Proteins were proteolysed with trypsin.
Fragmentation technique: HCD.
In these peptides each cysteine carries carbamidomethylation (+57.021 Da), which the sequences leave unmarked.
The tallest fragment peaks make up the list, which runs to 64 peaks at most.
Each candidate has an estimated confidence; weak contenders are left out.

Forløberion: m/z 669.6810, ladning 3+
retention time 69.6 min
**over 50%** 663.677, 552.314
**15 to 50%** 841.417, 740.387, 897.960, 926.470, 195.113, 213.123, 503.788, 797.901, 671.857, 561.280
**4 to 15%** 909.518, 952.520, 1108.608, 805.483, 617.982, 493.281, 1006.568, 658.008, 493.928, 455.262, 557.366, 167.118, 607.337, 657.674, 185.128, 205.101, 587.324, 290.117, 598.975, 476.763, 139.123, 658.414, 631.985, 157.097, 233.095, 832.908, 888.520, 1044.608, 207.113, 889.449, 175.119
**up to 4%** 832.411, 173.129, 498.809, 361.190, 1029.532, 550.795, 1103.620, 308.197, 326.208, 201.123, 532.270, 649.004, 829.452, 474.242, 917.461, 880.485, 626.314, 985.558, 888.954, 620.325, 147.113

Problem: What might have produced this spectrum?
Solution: (+42.01)-LGLSDHEIDRLELQNGR
Confidence: 99%
Runners-up: none in contention

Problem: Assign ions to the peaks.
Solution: 175.119 y1, 474.242 y4, 587.324 y5, 829.452 y7, 985.558 y8, 493.281 y8 2+, 550.795 y9 2+, 607.337 y10 2+, 671.857 y11 2+, 740.387 y12 2+, 797.901 y13 2+, 841.417 y14 2+, 561.280 y14 3+, 897.960 y15 2+, 598.975 y15 3+, 926.470 y16 2+, 617.982 y16 3+, 213.123 b2, 326.208 b3, 832.411 y14-H2O 2+, 832.908 y14-NH3 2+, 888.954 y15-H2O 2+, 917.461 y16-H2O 2+, 195.113 b2-H2O, 308.197 b3-H2O, 889.449 b8-H2O, 185.128 a2, 663.677 p-H2O 3+, 173.129 int(LS-CO), 201.123 int(LS)